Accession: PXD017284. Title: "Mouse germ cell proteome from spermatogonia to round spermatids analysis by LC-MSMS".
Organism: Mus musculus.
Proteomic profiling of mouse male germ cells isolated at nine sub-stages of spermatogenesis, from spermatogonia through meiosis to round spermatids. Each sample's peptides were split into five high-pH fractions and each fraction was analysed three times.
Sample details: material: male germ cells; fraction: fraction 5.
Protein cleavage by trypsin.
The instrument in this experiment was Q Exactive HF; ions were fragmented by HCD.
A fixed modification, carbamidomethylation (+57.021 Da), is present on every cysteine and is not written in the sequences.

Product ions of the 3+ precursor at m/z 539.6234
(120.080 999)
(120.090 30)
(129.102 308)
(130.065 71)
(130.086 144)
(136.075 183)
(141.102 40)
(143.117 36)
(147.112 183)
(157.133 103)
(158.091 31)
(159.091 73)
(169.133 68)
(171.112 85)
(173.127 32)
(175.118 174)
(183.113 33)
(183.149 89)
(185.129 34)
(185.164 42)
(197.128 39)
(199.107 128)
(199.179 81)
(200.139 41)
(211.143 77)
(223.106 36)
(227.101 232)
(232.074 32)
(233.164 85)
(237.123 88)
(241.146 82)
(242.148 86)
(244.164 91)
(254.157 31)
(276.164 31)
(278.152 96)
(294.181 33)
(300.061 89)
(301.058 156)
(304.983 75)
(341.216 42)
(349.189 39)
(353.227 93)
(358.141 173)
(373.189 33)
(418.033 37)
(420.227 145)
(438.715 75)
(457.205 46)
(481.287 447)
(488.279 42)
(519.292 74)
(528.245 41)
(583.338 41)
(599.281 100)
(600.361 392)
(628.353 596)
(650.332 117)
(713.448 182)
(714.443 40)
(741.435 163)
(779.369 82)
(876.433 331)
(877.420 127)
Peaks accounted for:
ion	m/z
y1 +K	147.112
y2 +M	278.152
y3 +A	349.189
y4 +A	420.227
y5 +V	519.292
y6 +M	650.332
y7 +E	779.369
y8 +P	876.433
y8++	438.715
b2 +RP	254.157
b3 +V	353.227
b4 +Q	481.287
b4++	241.146
b5 +F	628.353
b6 +L	741.435
y1-H2O	129.102
y1-NH3	130.086
a5	600.361
internal-VA-CO	143.117
internal-PV-CO	169.133
internal-VA	171.112
internal-LP-CO	183.149
internal-PV	197.128
internal-PE-CO	199.107
internal-LP	211.143
internal-PE	227.101
internal-VAA	242.148
internal-PEM	358.141
internal-MVAA	373.189
internal-PEMV	457.205
internal-PEMVA	528.245
internal-PEMVAA	599.281
immonium F	120.080
Leading candidate: RPVQFLPEMVAAMK
ID confidence: 99%
Modified residues: none
Calculated mass: 1615.8578 Da
Backbone bonds with an ion: 12 of 13
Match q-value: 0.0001
Measured neutral mass: 1615.848 Da